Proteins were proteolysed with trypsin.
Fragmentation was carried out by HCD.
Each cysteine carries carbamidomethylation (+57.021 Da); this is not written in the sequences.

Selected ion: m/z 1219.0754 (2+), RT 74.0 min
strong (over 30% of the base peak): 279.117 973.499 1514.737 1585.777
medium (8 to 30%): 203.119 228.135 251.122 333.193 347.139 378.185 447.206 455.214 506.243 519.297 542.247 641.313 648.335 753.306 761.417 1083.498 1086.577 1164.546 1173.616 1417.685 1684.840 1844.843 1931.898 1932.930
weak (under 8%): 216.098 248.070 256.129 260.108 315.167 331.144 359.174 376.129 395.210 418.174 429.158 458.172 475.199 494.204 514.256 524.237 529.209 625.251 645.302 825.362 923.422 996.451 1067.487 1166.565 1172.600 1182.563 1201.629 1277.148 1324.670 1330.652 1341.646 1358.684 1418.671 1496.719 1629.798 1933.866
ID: FMVQSCVAPSEDLPDLESVWK - 99%
Elemental formula: C108H165N25O35S2 | Calculated mass: 2436.1341 Da | Mass error: +0.9 ppm | Bond coverage: 14 of 20 | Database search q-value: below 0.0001 | Observed mass: 2436.136 Da
What each peak is: 216.098 = internal QS, 228.135 = internal VQ, 248.070 = internal SC, 251.122 = a2, 256.129 = internal APS, 260.108 = internal CV, 279.117 = b2, 315.167 = internal VQS, 331.144 = internal CVA, 333.193 = y2, 347.139 = internal SCV, 359.174 = internal MVQ, 376.129 = internal QSC, 378.185 = b3, 418.174 = internal SCVA, 429.158 = internal PSED, 455.214 = internal EDLP, 475.199 = internal VQSC, 506.243 = b4, 519.297 = y4, 542.247 = internal PSEDL, 641.313 = internal PDLESV, 648.335 = y5, 753.306 = b6, 761.417 = y6, 973.499 = y8, 1086.577 = y9, 1330.652 = y11, 1417.685 = y12, 1496.719 = y13-18, 1514.737 = y13, 1585.777 = y14, 1684.840 = y15, 1931.898 = y17